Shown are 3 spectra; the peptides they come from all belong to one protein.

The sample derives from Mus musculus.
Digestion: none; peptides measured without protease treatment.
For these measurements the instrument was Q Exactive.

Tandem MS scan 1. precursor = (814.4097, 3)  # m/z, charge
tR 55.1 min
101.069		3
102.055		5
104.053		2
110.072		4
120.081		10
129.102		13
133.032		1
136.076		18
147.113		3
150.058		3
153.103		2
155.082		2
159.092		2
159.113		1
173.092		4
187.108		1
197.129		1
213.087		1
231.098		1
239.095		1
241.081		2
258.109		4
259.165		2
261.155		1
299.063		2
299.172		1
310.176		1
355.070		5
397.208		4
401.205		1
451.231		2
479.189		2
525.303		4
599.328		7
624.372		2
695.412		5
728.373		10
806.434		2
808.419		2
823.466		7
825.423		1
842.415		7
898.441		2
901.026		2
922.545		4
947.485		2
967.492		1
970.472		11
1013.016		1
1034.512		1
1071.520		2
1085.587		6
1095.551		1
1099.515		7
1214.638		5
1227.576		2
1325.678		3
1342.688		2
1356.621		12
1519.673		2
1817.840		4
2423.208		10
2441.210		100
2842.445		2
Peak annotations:
147.11 y1
310.18 y2
397.21 y3
525.30 y4
624.37 y5
695.41 y6
823.47 y7
922.55 y8
1085.59 y9
1214.64 y10
1342.69 y11
599.33 b5
728.37 b6
842.42 b7
970.47 b8
1099.52 b9
1227.58 b10
1356.62 b11
1519.67 b12
1817.84 b15
129.10 y1-H2O
806.43 y7-NH3
1325.68 y11-NH3
155.08 a2
1071.52 a9
2441.21 precursor
258.11 QE internal
299.17 VQA internal
102.06 E immonium
120.08 F immonium
136.08 Y immonium
Best match: (pyro)-QARFLENQEQEYVQAVKSYK
ID confidence: high, 99%
Other possibilities: none

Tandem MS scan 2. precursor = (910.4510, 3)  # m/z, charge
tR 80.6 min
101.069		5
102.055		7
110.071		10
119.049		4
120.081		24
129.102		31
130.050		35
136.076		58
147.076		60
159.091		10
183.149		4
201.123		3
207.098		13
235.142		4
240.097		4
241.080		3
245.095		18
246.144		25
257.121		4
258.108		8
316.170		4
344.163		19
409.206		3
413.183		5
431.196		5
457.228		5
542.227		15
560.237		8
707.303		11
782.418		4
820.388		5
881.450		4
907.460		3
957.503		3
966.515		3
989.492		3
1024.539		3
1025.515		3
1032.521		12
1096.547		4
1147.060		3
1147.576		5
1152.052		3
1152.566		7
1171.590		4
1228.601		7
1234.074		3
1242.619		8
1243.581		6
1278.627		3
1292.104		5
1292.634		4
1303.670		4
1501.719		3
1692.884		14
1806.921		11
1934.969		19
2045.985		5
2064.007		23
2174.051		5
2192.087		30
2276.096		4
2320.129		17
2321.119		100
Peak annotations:
147.08 y1
246.14 y2
409.21 y3
245.10 b2
344.16 b3
431.20 b4
560.24 b5
707.30 b6
820.39 b7
1147.58 b10
1303.67 b11
782.42 b13++
1692.88 b14
1806.92 b15
1934.97 b16
2064.01 b17
1032.52 b17++
2192.09 b18
1096.55 b18++
2321.12 b19
130.05 y1-NH3
413.18 b4-H2O
542.23 b5-H2O
2045.99 b17-H2O
2174.05 b18-H2O
1152.05 b19-H2O++
1152.57 b19-NH3++
1234.07 b20-NH3++
316.17 a3
240.10 QE-H2O internal
258.11 QE internal
102.06 E immonium
120.08 F immonium
136.08 Y immonium
Best match: (ac)-AMVSEFLKQARFLENQEQEYVQ
ID confidence: high, 99%
Other possibilities: none

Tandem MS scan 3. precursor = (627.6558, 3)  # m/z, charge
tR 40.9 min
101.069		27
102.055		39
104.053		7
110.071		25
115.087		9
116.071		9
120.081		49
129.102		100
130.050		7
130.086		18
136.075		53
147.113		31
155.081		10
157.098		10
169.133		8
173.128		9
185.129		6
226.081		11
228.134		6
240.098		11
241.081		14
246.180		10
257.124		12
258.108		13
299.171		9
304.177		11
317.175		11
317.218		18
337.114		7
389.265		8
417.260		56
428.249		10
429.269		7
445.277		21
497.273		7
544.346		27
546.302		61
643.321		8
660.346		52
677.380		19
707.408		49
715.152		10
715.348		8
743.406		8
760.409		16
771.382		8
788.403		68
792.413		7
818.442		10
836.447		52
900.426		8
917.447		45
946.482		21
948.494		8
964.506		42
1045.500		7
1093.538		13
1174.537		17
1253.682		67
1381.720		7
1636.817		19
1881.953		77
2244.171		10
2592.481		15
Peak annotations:
147.11 y1
246.18 y2
317.22 y3
445.28 y4
544.35 y5
707.41 y6
836.45 y7
964.51 y8
1093.54 y9
304.18 b2
417.26 b3
546.30 b4
660.35 b5
788.40 b6
917.45 b7
1045.50 b8
1174.54 b9
129.10 y1-H2O
130.09 y1-NH3
428.25 y4-NH3
818.44 y7-H2O
643.32 b5-NH3
771.38 b6-NH3
900.43 b7-NH3
389.27 a3
760.41 a6
228.13 VQ internal
240.10 QE-H2O internal
258.11 QE internal
299.17 VQA internal
102.06 E immonium
120.08 F immonium
136.08 Y immonium
Best match: RFLENQEQEYVQAVK
ID confidence: high, 99%
Other possibilities: none

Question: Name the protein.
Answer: Annexin A1 (Anxa1, P10107).

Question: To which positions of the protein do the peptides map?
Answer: AMVSEFLKQARFLENQEQEYVQ (2-23), QARFLENQEQEYVQAVKSYK (10-29), RFLENQEQEYVQAVK (12-26).

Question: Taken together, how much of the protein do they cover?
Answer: Coverage: 28 of 346 residues, 8%.